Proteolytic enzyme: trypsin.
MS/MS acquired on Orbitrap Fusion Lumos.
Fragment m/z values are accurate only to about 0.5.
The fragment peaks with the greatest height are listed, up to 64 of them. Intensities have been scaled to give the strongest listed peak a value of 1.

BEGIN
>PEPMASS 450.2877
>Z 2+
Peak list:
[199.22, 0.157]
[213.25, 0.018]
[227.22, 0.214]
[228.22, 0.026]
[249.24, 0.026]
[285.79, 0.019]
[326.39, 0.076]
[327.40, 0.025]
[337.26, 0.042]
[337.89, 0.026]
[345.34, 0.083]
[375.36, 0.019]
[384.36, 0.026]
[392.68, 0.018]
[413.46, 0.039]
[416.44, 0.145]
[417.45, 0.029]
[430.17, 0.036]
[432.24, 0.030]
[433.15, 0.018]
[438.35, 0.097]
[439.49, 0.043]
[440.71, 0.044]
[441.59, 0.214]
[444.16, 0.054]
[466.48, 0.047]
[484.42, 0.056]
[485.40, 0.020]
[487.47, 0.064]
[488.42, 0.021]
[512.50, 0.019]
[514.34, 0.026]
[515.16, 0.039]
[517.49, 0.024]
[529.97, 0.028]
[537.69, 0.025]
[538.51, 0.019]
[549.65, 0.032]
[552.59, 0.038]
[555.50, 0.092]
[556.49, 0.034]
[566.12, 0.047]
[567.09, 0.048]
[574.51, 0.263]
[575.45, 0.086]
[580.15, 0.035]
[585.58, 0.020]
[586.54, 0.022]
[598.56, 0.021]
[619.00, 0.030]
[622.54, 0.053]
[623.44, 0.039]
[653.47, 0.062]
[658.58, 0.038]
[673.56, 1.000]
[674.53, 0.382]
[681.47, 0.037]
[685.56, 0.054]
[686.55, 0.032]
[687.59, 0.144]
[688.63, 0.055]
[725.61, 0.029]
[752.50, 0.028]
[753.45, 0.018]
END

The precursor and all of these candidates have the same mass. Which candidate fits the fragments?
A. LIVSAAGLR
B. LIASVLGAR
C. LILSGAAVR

Pick A, LIVSAAGLR. b and y ions that find a matching peak: 12 for A, 7 for B and 8 for C.

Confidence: near certain, 99%
Ion assignments:
- a2, 199.22
- b2, 227.22
- b3, 326.39
- y3, 345.34
- b4, 413.46
- y4, 416.44
- y4 iso1, 417.45
- p-H2O++, 441.59
- b5-H2O, 466.48
- b5, 484.42
- b5 iso1, 485.40
- y5, 487.47
- y5 iso1, 488.42
- b6, 555.50
- y6, 574.51
- y6 iso1, 575.45
- y7, 673.56
- y7 iso1, 674.53
- b8, 725.61